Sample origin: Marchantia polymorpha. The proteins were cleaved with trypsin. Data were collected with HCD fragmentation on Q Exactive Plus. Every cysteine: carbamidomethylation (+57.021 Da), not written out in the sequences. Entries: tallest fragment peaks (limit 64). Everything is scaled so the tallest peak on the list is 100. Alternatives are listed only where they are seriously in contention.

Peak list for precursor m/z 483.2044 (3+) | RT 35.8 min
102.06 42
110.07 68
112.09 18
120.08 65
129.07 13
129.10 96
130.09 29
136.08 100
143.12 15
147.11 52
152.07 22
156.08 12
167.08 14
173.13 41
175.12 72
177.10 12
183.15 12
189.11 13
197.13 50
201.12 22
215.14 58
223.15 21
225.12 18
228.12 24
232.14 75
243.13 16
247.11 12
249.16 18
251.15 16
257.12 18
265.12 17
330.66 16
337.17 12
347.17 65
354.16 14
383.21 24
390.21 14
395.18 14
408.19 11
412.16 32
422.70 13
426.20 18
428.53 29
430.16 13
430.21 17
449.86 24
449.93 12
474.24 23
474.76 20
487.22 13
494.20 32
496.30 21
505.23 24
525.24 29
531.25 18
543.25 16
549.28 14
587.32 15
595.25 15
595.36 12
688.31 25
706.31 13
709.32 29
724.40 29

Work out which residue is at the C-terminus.
It is arginine (R).

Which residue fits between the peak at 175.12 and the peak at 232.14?
Gap 57.02: glycine (G), residue mass 57.02.

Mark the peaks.
  175.12 y1+ +R
  232.14 y2+ +G
  347.17 y3+ +D
  494.20 y4+ +M(ox)
  595.25 y5+ +T
  543.25 b4+
  706.31 b5+ +Y
  531.25 y5-CH4SO+
  412.16 b3-H2O+
  525.24 b4-H2O+
  688.31 b5-H2O+
  102.06 a1+
  265.12 a2+
  110.07 immonium H
  112.09 immonium R-NH3
  136.08 immonium Y

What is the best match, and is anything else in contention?
EYHIYM(ox)TM(ox)DGR (confidence 0.99)